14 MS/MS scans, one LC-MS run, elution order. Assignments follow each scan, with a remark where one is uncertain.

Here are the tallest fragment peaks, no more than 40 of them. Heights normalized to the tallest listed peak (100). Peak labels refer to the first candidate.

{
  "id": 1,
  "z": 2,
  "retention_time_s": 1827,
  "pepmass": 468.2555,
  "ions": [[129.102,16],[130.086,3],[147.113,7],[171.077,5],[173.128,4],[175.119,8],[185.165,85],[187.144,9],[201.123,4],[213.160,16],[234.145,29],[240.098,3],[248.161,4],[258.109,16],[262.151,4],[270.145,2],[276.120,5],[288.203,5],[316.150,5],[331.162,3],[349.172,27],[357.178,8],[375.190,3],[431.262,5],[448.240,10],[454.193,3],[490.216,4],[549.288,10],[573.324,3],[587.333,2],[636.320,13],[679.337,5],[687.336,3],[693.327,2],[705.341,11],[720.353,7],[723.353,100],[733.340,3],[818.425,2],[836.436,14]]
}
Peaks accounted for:
147.11  y1 +K
234.15  y2 +S
349.17  y3 +D
448.24  y4 +V
549.29  y5 +T
636.32  y6 +S
723.35  y7 +S
836.44  y8 +I
213.16  b2 +VI
129.10  y1-H2O
130.09  y1-NH3
331.16  y3-H2O
705.34  y7-H2O
818.43  y8-H2O
185.17  a2
173.13  int IS-CO
201.12  int IS
258.11  int SST-H2O
276.12  int SST
316.15  int TVD
375.19  int SSTV
Match: VISSTVDSK
Match probability: 99%
Lower-ranked matches: none found
Molecular formula: C39H70N10O16; Share of listed intensity explained: 82%; Bonds covered: 8 of 8; Source protein: Hemocyanin/hexamerin middle domain-containing protein (g.21749, A0A1B6FNL6); Neutral mass: 934.496 Da

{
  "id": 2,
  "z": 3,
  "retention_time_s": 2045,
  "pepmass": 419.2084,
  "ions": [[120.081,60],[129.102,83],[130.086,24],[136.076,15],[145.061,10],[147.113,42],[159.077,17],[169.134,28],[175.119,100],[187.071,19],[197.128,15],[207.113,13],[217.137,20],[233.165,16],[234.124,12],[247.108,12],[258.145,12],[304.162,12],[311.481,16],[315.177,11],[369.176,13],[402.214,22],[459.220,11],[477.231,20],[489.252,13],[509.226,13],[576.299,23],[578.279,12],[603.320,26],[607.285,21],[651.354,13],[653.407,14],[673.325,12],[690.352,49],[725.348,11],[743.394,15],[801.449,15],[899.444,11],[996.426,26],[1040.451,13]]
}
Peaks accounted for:
147.11  y1 +K
899.44  y7
996.43  b9
129.10  y1-H2O
130.09  y1-NH3
477.23  y8-NH3++
258.15  a3
Match: VDAAMNHEQLK
Match probability: 90%
Lower-ranked matches: none found
Molecular formula: C52H86N16O18S; Share of listed intensity explained: 25%; Bonds covered: 3 of 10; Source protein: Cilia- and flagella-associated protein 43 (g.10408, A0A1B6FHM7); Neutral mass: 1254.603 Da

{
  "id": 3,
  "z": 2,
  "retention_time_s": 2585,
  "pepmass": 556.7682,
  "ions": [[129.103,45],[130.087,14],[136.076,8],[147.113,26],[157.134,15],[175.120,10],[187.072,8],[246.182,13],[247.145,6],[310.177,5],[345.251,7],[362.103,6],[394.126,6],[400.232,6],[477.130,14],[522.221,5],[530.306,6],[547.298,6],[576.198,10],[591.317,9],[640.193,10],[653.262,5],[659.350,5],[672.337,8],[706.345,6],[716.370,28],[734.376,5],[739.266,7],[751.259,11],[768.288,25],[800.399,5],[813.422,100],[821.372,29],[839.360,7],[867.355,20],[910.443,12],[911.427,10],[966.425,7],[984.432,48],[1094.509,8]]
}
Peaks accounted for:
147.11  y1 +K
246.18  y2 +V
345.25  y3 +V
591.32  y5 +MD
706.35  y6 +D
821.37  y7 +D
984.43  y8 +Y
522.22  b4
653.26  b5 +M
768.29  b6 +D
867.36  b7 +V
966.43  b8 +V
129.10  y1-H2O
130.09  y1-NH3
751.26  b6-NH3
839.36  a7
362.10  int DDM
394.13  int YDD
477.13  int DDMD
136.08  Imm-Y
Match: KYDDMDVVK
Match probability: 99%
Lower-ranked matches: none found
Molecular formula: C48H77N11O17S; Share of listed intensity explained: 53%; Bonds covered: 8 of 8; Source protein: Uncharacterized protein (g.10496, A0A1B6FNT3); Neutral mass: 1111.522 Da

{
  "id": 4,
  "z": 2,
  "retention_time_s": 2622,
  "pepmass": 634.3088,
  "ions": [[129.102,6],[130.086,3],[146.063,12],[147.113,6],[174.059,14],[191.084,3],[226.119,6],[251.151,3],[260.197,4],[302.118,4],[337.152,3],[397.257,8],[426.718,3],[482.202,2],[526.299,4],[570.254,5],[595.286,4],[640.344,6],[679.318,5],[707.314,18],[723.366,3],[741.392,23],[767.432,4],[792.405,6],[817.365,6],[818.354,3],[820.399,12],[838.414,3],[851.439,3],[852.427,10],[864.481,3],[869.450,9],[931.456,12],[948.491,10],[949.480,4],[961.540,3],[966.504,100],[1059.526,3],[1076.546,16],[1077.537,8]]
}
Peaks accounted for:
147.11  y1 +K
260.20  y2 +L
397.26  y3 +H
526.30  y4 +E
640.34  y5 +N
741.39  y6 +T
869.45  y7 +Q
966.50  y8 +P
174.06  b1 +[+42.0106]-M
302.12  b2 +Q
129.10  y1-H2O
130.09  y1-NH3
851.44  y7-H2O
852.43  y7-NH3
426.72  y7-NH3++
948.49  y8-H2O
949.48  y8-NH3
1076.55  y9-H2O
1077.54  y9-NH3
146.06  a1
226.12  int QP
251.15  int HL
482.20  int TNEH
570.25  int PQTNE
707.31  int PQTNEH
Match: [+42.0106]-MQPQTNEHLK
Match probability: 99%
Lower-ranked matches: none found
Molecular formula: C53H86N16O18S; Share of listed intensity explained: 80%; Bonds covered: 9 of 9; Source protein: DhaK domain-containing protein (g.24689, A0A1B6G9A8); Neutral mass: 1266.603 Da

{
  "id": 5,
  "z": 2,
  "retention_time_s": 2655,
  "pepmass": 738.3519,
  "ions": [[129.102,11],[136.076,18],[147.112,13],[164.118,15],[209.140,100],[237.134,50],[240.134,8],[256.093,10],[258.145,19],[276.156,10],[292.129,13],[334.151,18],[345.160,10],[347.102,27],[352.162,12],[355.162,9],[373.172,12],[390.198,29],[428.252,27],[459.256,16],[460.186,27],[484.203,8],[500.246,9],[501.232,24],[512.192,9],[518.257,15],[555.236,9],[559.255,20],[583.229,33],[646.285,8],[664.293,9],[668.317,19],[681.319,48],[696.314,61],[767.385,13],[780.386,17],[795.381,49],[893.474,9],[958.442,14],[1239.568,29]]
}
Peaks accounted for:
147.11  y1 +K
276.16  y2 +E
390.20  y3 +N
518.26  y4 +Q
681.32  y5 +Y
780.39  y6 +V
893.47  y7 +L
1239.57  y10 +DC[+57.0215]A
237.13  b2 +HV
352.16  b3 +D
512.19  b4 +C[+57.0215]
583.23  b5 +A
696.31  b6 +L
795.38  b7 +V
958.44  b8 +Y
129.10  y1-H2O
258.15  y2-H2O
373.17  y3-NH3
500.25  y4-H2O
501.23  y4-NH3
664.29  y5-NH3
334.15  b3-H2O
209.14  a2
555.24  a5
668.32  a6
767.39  a7
292.13  int YQ
345.16  int C[+57.0215]AL
347.10  int DC[+57.0215]A
460.19  int DC[+57.0215]AL
136.08  Imm-Y
Match: HVDC[+57.0215]ALVYQNEK
Match probability: 99%
Lower-ranked matches: none found
Molecular formula: C63H98N18O21S; Share of listed intensity explained: 86%; Bonds covered: 10 of 11; Source protein: NADP-dependent oxidoreductase domain-containing protein (g.15371, A0A1B6GJ45); Neutral mass: 1474.689 Da

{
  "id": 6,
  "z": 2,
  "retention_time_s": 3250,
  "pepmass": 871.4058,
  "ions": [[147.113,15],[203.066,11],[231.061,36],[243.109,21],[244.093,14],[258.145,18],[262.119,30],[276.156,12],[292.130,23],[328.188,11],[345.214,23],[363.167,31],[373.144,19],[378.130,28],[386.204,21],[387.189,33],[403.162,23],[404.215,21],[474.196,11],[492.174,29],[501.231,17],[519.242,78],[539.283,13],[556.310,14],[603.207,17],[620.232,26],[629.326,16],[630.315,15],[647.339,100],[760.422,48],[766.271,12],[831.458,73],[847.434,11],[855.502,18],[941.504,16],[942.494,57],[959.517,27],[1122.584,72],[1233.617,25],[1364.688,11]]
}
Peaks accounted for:
147.11  y1 +K
276.16  y2 +E
404.22  y3 +Q
519.24  y4 +D
647.34  y5 +K
760.42  y6 +I
831.46  y7 +A
959.52  y8 +Q
1122.58  y9 +Y
1364.69  y11 +NQ
231.06  b2 +DD
378.13  b3 +F
492.17  b4 +N
620.23  b5 +Q
258.15  y2-H2O
386.20  y3-H2O
387.19  y3-NH3
501.23  y4-H2O
629.33  y5-H2O
630.32  y5-NH3
941.50  y8-H2O
942.49  y8-NH3
1233.62  y10-NH3
603.21  b5-NH3
766.27  b6-NH3
203.07  a2
243.11  int NQ
244.09  int DQ
262.12  int FN
292.13  int QY
363.17  int YQA
Match: DDFNQYQAIKDQEK
Match probability: 99%
Lower-ranked matches: none found
Molecular formula: C75H112N20O28; Share of listed intensity explained: 87%; Bonds covered: 12 of 13; Source protein: Uncharacterized protein (g.33576, A0A1B6GL70); Neutral mass: 1740.797 Da

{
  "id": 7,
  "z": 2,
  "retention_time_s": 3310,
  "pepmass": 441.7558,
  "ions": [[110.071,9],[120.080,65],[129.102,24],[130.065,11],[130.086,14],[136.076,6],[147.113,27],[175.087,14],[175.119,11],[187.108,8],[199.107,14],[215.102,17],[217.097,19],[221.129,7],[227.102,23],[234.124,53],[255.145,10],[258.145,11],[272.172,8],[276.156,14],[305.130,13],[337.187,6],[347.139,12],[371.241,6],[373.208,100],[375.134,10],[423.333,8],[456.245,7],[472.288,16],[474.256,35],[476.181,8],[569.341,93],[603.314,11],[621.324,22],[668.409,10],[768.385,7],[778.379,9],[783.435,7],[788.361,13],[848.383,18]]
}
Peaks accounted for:
175.12  y1 +R
272.17  y2 +P
371.24  y3 +V
472.29  y4 +T
569.34  y5 +P
668.41  y6 +V
783.44  y7 +D
215.10  b2 +VD
255.15  y2-NH3
187.11  a2
Match: VDVPTVPR
Match probability: 99%
Lower-ranked matches: none found
Molecular formula: C39H67N11O12; Share of listed intensity explained: 24%; Bonds covered: 7 of 7; Source protein: Peptidase S1 domain-containing protein (g.16648, A0A1B6F330); Neutral mass: 881.497 Da

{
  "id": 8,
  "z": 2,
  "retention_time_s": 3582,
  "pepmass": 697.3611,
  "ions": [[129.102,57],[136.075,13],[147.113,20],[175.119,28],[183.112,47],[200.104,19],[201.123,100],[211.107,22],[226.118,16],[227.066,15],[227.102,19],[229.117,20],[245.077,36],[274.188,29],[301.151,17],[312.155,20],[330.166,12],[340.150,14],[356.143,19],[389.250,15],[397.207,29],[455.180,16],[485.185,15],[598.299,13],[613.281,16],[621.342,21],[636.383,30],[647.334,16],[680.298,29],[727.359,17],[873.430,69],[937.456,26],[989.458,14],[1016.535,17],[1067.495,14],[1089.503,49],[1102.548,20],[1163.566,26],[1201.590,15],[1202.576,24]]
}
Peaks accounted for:
175.12  y1 +R
274.19  y2 +V
1102.55  y10-CH4SO
1201.59  b11-H2O
1202.58  b11-NH3
Match: KVLDFAM[+15.9949]SPDVR
Match probability: 60%
Lower-ranked matches: none found
Neutral mass: 1392.708 Da

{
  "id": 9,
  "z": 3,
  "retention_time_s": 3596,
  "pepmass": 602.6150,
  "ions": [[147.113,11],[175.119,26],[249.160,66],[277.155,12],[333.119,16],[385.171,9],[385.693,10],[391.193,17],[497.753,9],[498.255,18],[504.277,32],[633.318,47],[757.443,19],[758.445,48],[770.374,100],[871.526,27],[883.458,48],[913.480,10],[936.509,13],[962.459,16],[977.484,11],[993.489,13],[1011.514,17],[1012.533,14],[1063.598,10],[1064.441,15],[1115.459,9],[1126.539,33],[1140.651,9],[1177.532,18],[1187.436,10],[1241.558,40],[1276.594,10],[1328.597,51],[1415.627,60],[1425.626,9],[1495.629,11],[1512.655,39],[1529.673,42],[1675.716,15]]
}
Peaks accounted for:
175.12  y1 +R
504.28  y4 +LTD
633.32  y5 +E
770.37  y6 +H
385.69  y6++
883.46  y7 +L
1011.51  y8 +Q
1126.54  y9 +D
1241.56  y10 +D
1328.60  y11 +S
1529.67  y13 +NS
277.16  b2 +LY
391.19  b3 +N
1415.63  b12
993.49  y8-H2O
497.75  y8-NH3++
1512.66  y13-NH3
1675.72  y14-NH3
249.16  a2
Match: LYNSSDDQLHELTDR
Match probability: 99%
Lower-ranked matches: none found
Molecular formula: C75H116N22O30; Share of listed intensity explained: 68%; Bonds covered: 12 of 14; Source protein: Uncharacterized protein (g.30338, A0A1B6FA48); Neutral mass: 1804.823 Da

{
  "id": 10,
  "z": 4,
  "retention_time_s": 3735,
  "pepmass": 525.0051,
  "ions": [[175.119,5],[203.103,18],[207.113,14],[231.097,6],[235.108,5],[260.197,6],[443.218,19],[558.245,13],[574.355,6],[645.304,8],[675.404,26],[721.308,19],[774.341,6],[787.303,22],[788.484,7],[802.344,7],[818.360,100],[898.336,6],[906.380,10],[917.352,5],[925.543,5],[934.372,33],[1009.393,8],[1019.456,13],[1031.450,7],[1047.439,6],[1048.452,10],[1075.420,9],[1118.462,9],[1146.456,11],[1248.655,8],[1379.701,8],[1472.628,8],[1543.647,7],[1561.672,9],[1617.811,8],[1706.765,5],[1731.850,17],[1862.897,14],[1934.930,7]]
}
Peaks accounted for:
260.20  y2 +LK
574.36  y6
675.40  y7 +T
788.48  y8 +I
925.54  y9 +H
1248.66  y12 +HAD
1379.70  y13 +M
1617.81  y15 +TH
1731.85  y16 +N
1862.90  y17 +M
235.11  b2 +YA
207.11  a2
Match: YAMNTHMHADHITGSGLLK
Match probability: 99%
Lower-ranked matches: none found
Molecular formula: C90H141N27O27S2; Share of listed intensity explained: 24%; Bonds covered: 10 of 18; Source protein: Persulfide dioxygenase ETHE1, mitochondrial (g.29162, A0A1B6FJV1); Neutral mass: 2095.991 Da
Further peaks fit a co-eluting peptide: TEC[+57.0215]EDRPEFIPYDHMR, 4+, precursor 524.48. Ions: y1 175.12, b2 231.10, y3 443.22, y4 558.25, y5 721.31, y6 818.36

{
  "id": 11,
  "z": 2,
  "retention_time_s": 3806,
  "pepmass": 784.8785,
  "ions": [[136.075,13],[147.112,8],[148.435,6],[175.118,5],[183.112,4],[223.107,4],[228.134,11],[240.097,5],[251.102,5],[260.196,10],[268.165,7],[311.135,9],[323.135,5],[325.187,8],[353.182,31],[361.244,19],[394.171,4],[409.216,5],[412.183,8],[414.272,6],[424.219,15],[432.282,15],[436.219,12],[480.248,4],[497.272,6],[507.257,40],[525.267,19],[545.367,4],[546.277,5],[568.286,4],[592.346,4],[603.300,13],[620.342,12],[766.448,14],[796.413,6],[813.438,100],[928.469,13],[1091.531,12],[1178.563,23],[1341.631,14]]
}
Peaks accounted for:
175.12  y1 +R
409.22  y3 +YA
546.28  y4 +H
603.30  y5 +G
813.44  y7 +PI
928.47  y8 +D
1091.53  y9 +Y
1178.56  y10 +S
1341.63  y11 +Y
228.13  b3 +GAV
796.41  y7-NH3
223.11  int YS-CO
251.10  int YS
268.17  int PIG
568.29  int PIGHY
136.08  Imm-Y
Match: GAVYSYDPIGHYAR
Match probability: 99%
Lower-ranked matches: none found
Molecular formula: C72H101N19O21; Share of listed intensity explained: 47%; Bonds covered: 9 of 13; Source protein: Proteasome subunit beta (g.5526, A0A1B6EQR0); Neutral mass: 1567.742 Da

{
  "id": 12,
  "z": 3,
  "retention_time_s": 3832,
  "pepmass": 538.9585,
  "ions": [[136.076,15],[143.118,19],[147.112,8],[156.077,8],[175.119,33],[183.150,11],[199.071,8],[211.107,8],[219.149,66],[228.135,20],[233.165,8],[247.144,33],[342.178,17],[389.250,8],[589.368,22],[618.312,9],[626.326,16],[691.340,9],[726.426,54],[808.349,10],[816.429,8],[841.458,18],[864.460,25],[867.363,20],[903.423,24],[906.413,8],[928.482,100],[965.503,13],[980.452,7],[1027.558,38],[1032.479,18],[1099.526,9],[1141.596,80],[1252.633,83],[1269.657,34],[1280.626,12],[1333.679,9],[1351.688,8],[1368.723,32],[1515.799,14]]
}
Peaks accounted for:
175.12  y1 +R
389.25  y3 +TI
589.37  y5 +SL
726.43  y6 +H
841.46  y7 +D
928.48  y8 +S
1027.56  y9 +V
1141.60  y10 +N
1269.66  y11 +Q
1368.72  y12 +V
1515.80  y13 +F
247.14  b2 +VF
1252.63  y11-NH3
626.33  y11-H2O++
1351.69  y12-NH3
219.15  a2
228.14  int VQ
342.18  int VQN
Match: VFVQNVSDHSLTIR
Match probability: 99%
Lower-ranked matches: none found
Molecular formula: C71H115N21O22; Share of listed intensity explained: 72%; Bonds covered: 11 of 13; Source protein: Abnormal spindle-like microcephaly-associated protein ASH domain-containing protein (g.11495, A0A1B6FNJ3); Neutral mass: 1613.854 Da

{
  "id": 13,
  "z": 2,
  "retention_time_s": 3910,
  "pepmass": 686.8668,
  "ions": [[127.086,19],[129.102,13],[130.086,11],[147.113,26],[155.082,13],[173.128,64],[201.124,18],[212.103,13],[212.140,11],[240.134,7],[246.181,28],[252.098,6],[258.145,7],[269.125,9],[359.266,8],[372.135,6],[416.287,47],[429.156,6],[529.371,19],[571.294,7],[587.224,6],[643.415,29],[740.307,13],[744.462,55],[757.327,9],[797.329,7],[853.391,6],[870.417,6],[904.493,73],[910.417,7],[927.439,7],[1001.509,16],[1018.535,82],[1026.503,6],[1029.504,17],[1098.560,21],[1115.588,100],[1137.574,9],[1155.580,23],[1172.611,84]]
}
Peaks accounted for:
147.11  y1 +K
246.18  y2 +V
359.27  y3 +L
416.29  y4 +G
529.37  y5 +I
643.42  y6 +N
744.46  y7 +T
904.49  y8 +C[+57.0215]
1018.54  y9 +N
1115.59  y10 +P
1172.61  y11 +G
201.12  b2 +SL
258.15  b3 +G
129.10  y1-H2O
130.09  y1-NH3
1001.51  y9-NH3
1098.56  y10-NH3
1155.58  y11-NH3
240.13  b3-H2O
173.13  a2
127.09  int GP-CO
155.08  int GP
212.10  int PN
269.13  int GPN
372.14  int PNC[+57.0215]
429.16  int GPNC[+57.0215]
587.22  int PNC[+57.0215]TN
Match: SLGPNC[+57.0215]TNIGLVK
Match probability: 99%
Lower-ranked matches: none found
Molecular formula: C58H101N17O19S; Share of listed intensity explained: 88%; Bonds covered: 11 of 12; Source protein: Malonyl-CoA:ACP transacylase (MAT) domain-containing protein (g.38079, A0A1B6FMW8); Neutral mass: 1371.719 Da

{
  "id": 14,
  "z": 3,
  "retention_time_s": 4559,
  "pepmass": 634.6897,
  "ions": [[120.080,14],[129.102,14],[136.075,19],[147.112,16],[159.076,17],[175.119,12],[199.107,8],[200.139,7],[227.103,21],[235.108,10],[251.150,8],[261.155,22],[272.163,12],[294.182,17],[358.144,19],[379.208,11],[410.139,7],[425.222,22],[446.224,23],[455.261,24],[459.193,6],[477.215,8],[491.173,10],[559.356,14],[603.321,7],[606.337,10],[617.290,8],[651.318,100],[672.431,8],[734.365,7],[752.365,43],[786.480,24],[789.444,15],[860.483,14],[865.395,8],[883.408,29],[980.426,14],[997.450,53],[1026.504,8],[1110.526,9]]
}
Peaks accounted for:
175.12  y1 +R
559.36  y5
786.48  y7 +NL
251.15  b2 +LH
379.21  b3 +Q
606.34  b5 +VQ
Match: LHQVQPEGNINLLTGIR
Match probability: 90%
Lower-ranked matches: none found
Molecular formula: C83H140N26O25; Share of listed intensity explained: 12%; Bonds covered: 6 of 16; Source protein: 26S proteasome non-ATPase regulatory subunit 4 (g.24399, A0A1B6EXY7); Neutral mass: 1901.047 Da

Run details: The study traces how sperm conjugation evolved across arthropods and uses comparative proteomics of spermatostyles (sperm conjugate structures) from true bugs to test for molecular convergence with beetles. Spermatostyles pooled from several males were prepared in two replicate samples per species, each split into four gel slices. Sample conditions: organism: Cuerna striata; material: spermatostyles (pooled from several males); extract: SDS-PAGE gel slice, in-gel tryptic digest; fraction: gel slice 2. Protein digestion was performed with trypsin. The mass spectrometer was Orbitrap Fusion Lumos.